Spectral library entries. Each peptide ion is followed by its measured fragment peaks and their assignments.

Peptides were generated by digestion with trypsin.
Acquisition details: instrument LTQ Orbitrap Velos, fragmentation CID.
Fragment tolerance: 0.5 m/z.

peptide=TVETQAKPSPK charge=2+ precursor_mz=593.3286
173.10 7,
201.07 6 b2,
244.15 5 y2,
330.20 5 b3,
341.16 3,
410.26 11 y4-H2O,
428.41 37 y4,
429.38 11 y4 M+1,
431.22 4 b4,
475.51 7,
484.48 31 y9-H2O(2+),
493.48 60 y9(2+),
529.39 5,
541.48 4 b5-H2O,
542.76 6,
543.42 4,
548.29 5,
553.05 4,
556.43 16 y5,
557.50 7 y5 M+1,
558.49 4,
559.37 6 b5,
565.20 7,
566.25 6,
567.06 6,
568.54 8,
569.35 5,
570.58 7,
571.60 15,
572.52 6,
573.50 4,
574.70 11,
575.51 19,
576.42 19,
577.59 17,
578.48 8,
579.40 14,
580.65 14,
581.56 21,
582.67 45,
584.09 100 precursor-H2O(2+),
585.03 65,
585.98 9,
586.98 4,
600.08 5,
608.73 4,
612.41 9 b6-H2O,
613.40 4,
627.51 22 y6,
628.38 10 y6 M+1,
629.40 4,
630.42 11 b6,
738.49 4 y7-NH3,
755.47 14 y7,
756.54 5 y7 M+1,
758.45 4 b7,
856.57 25 y8,
857.55 11 y8 M+1,
942.56 8 b9,
967.57 6 y9-H2O,
968.56 4,
985.63 37 y9,
986.61 17 y9 M+1,
987.61 3
Confidence: secure, 99%

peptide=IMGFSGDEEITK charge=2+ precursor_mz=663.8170
217.07 11 a2,
233.10 5,
245.05 8 b2,
261.11 3,
302.17 6 b3,
336.16 3,
371.25 3,
421.24 15 a4,
431.36 4 b4-H2O,
449.35 8 b4,
490.38 3 y4,
506.16 4,
518.27 5 b5-H2O,
524.72 4,
532.86 8,
533.82 3,
536.33 3 b5,
541.79 3 y10(2+),
560.44 3,
607.47 31 y11(2+),
612.59 4,
618.52 3,
619.40 6 y5,
620.36 3,
625.43 3,
628.38 3,
635.37 3,
641.62 4,
642.76 3,
645.57 23,
646.54 27,
647.58 5,
651.47 3,
652.25 5,
653.44 4,
654.98 49 precursor-H2O(2+),
674.48 5,
698.31 4,
734.35 5 y6,
740.12 4,
767.15 3,
791.41 26 y7,
792.42 7 y7 M+1,
821.51 18,
822.48 4,
878.50 62 y8,
879.52 20 y8 M+1,
888.11 3,
892.56 6,
896.52 3,
900.91 3,
979.65 7,
1025.56 11 y9,
1026.58 4 y9 M+1,
1030.59 3,
1064.58 4 y10-H2O,
1066.61 22,
1067.54 11,
1079.58 6 b10,
1082.57 100 y10,
1083.59 42 y10 M+1,
1180.67 4 b11,
1213.68 5 y11,
1214.73 4 y11 M+1
Confidence: secure, 99%

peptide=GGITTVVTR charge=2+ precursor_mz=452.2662
158.13 3 y1-NH3,
175.10 34 y1,
201.14 4,
208.10 7,
228.14 9 b3,
249.15 4,
258.16 5,
276.18 13 y2,
277.17 6,
301.25 4 a4,
311.20 4 b4-H2O,
329.25 18 b4,
338.83 6,
352.23 4,
375.28 44 y3,
377.26 4,
380.34 15,
386.35 4,
391.31 5,
394.16 5,
395.28 13 y7(2+),
412.25 8 b5-H2O,
414.32 7,
415.30 4,
416.27 26,
417.24 9,
421.36 3,
430.31 15 b5,
433.41 8,
434.33 82,
435.32 5,
440.47 4,
442.61 18,
443.36 100 precursor-H2O(2+),
444.26 4,
460.35 4,
474.40 32 y4,
489.33 15,
490.38 3,
491.31 5,
493.35 5,
511.34 17 b6-H2O,
514.30 6,
525.75 3,
529.34 29 b6,
555.44 5,
575.44 36 y5,
579.50 5,
589.34 6,
590.41 7,
610.54 4,
628.43 16 b7,
646.42 40,
647.42 4,
674.48 4,
675.59 3,
676.51 55 y6,
694.40 11,
695.45 5,
703.51 12,
716.43 8,
719.53 4,
729.57 8 b8,
759.50 5
Confidence: secure, 99%